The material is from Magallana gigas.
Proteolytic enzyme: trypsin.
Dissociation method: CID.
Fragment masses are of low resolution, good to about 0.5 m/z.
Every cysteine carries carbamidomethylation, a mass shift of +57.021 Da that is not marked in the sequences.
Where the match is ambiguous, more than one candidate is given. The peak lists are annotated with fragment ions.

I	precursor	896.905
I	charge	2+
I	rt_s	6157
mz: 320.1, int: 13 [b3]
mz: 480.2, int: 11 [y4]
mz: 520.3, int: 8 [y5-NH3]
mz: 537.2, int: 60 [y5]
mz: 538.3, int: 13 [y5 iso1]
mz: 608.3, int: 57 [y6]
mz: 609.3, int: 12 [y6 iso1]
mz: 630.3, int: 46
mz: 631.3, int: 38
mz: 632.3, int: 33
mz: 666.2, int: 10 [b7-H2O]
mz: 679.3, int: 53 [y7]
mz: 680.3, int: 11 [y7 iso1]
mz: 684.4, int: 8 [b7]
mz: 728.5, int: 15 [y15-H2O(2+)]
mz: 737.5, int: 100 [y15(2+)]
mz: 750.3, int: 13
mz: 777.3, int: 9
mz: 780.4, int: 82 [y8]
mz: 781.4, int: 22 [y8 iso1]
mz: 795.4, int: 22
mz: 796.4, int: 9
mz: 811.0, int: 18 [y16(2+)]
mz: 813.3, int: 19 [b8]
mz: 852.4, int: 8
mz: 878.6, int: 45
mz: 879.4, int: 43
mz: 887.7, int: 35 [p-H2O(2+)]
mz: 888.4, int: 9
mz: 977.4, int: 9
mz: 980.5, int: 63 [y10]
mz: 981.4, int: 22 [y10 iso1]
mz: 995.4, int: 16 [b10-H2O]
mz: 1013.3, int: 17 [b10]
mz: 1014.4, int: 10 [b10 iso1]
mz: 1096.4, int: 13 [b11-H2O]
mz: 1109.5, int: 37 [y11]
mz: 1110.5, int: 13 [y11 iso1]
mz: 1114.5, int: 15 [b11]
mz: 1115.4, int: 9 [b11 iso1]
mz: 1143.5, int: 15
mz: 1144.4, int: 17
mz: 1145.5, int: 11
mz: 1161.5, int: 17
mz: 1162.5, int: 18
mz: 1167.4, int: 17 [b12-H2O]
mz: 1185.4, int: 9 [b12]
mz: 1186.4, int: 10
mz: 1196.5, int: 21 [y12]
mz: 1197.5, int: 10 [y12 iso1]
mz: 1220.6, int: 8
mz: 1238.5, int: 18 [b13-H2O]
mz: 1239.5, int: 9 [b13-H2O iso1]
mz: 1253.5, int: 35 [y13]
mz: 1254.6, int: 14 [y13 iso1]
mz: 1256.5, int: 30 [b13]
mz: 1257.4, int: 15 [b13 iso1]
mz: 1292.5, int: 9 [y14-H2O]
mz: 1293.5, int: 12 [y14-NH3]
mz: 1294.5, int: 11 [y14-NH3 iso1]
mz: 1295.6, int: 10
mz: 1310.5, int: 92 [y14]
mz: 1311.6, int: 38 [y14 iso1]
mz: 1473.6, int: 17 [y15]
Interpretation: DGFYGGSESLTAAGGFEK, 0.99
PTMs: none
Chemical formula: C79H113N19O29
Explained intensity: 74%
Bonds covered: 12 of 17
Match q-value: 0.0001
Order taken from the database: D1-G2, S9-L10, G15-K18